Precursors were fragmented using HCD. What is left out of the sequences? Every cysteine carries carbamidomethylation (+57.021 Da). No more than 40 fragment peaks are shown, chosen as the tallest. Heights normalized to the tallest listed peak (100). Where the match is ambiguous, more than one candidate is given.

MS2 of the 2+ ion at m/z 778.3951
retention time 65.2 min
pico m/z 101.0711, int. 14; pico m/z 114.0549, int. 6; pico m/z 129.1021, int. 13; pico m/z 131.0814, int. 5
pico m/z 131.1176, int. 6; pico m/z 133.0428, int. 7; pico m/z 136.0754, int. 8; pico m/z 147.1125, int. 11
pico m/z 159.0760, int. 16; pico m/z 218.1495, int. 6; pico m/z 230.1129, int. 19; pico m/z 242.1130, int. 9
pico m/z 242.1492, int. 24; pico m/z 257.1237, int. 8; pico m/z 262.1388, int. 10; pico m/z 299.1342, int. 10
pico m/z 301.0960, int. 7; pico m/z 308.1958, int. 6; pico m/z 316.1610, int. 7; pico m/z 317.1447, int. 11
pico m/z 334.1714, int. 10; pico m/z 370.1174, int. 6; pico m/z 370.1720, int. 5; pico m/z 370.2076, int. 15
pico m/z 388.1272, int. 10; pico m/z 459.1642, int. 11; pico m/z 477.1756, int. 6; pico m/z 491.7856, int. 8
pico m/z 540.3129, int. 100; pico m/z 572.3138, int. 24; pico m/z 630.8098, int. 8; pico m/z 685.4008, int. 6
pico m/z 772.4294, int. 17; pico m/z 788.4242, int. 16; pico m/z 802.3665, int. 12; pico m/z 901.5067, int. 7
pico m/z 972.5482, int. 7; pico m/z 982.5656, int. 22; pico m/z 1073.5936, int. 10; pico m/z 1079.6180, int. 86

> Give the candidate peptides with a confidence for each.
SAASCPPISLPAAASR
Reliability: 99%

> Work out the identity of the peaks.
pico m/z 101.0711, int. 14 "n/a"; pico m/z 114.0549, int. 6 "n/a"; pico m/z 129.1021, int. 13 "n/a"; pico m/z 131.0814, int. 5 "a2"
pico m/z 131.1176, int. 6 "n/a"; pico m/z 133.0428, int. 7 "immonium C(cam)"; pico m/z 136.0754, int. 8 "n/a"; pico m/z 147.1125, int. 11 "n/a"
pico m/z 159.0760, int. 16 "b2"; pico m/z 218.1495, int. 6 "n/a"; pico m/z 230.1129, int. 19 "b3"; pico m/z 242.1130, int. 9 "n/a"
pico m/z 242.1492, int. 24 "n/a"; pico m/z 257.1237, int. 8 "n/a"; pico m/z 262.1388, int. 10 "n/a"; pico m/z 299.1342, int. 10 "b4-H2O"
pico m/z 301.0960, int. 7 "n/a"; pico m/z 308.1958, int. 6 "PPI internal"; pico m/z 316.1610, int. 7 "y3-NH3"; pico m/z 317.1447, int. 11 "b4"
pico m/z 334.1714, int. 10 "n/a"; pico m/z 370.1174, int. 6 "n/a"; pico m/z 370.1720, int. 5 "n/a"; pico m/z 370.2076, int. 15 "n/a"
pico m/z 388.1272, int. 10 "n/a"; pico m/z 459.1642, int. 11 "b5-H2O"; pico m/z 477.1756, int. 6 "b5"; pico m/z 491.7856, int. 8 "y10 2+"
pico m/z 540.3129, int. 100 "y11 2+"; pico m/z 572.3138, int. 24 "y6"; pico m/z 630.8098, int. 8 "n/a"; pico m/z 685.4008, int. 6 "y7"
pico m/z 772.4294, int. 17 "y8"; pico m/z 788.4242, int. 16 "n/a"; pico m/z 802.3665, int. 12 "n/a"; pico m/z 901.5067, int. 7 "n/a"
pico m/z 972.5482, int. 7 "n/a"; pico m/z 982.5656, int. 22 "y10"; pico m/z 1073.5936, int. 10 "n/a"; pico m/z 1079.6180, int. 86 "y11"

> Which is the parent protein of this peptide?
Glycine--tRNA ligase (GARS1, P41250), residues 37 to 52.

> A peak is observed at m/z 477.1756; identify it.
The peak at m/z 477.1756 is assigned to b5, which represents the first 5 residues (SAASC), charge 1+.